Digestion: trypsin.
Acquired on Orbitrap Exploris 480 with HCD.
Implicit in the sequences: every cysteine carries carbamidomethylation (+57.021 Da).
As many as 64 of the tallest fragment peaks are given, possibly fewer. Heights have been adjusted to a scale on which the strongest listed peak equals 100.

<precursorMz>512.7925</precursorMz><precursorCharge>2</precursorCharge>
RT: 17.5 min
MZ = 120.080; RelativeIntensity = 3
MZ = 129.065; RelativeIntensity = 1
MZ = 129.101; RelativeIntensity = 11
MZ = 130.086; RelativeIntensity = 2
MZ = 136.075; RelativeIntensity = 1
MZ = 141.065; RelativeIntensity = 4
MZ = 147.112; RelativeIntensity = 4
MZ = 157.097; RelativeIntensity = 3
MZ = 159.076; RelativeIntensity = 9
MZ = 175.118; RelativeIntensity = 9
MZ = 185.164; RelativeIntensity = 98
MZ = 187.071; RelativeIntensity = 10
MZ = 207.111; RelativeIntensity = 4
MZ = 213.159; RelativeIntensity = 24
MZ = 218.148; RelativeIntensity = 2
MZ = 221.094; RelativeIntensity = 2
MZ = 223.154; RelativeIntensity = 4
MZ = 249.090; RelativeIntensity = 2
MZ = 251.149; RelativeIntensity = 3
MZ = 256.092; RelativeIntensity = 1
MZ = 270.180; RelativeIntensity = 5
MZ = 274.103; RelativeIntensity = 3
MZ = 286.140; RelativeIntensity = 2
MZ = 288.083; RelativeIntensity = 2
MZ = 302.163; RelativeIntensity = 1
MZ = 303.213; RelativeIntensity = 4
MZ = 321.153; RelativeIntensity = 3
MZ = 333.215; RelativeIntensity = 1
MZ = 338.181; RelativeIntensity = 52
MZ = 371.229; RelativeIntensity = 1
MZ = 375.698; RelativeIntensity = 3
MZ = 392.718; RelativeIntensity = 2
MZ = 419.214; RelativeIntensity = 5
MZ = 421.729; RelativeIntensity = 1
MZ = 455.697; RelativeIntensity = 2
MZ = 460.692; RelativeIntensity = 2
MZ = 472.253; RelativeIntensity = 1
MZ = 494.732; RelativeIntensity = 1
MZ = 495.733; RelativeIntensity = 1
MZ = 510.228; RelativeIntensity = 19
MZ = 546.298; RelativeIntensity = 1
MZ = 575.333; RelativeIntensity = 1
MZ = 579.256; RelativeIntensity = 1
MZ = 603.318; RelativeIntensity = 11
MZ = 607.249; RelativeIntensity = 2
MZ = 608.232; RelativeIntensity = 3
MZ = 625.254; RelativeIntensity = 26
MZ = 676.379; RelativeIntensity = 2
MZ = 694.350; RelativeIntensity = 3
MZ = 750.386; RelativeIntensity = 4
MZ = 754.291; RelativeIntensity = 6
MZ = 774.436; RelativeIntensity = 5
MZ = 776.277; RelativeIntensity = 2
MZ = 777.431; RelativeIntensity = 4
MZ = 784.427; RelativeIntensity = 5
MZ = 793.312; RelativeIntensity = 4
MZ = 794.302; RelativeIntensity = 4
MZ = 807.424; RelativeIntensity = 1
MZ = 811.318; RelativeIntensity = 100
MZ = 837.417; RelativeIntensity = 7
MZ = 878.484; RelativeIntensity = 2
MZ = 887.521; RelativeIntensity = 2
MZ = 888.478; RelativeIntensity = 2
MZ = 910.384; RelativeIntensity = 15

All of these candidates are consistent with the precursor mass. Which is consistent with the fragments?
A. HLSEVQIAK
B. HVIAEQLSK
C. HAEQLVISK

HLSEVQIAK, labeled A.

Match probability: 95%
Fragment assignments: y1-H2O 129.101, y1-NH3 130.086, y1 147.112, y2 218.148, a2 223.154, b2 251.149, b3 338.181, b6 694.350, y7 774.436, b7 807.424, b8 878.484, y8 887.521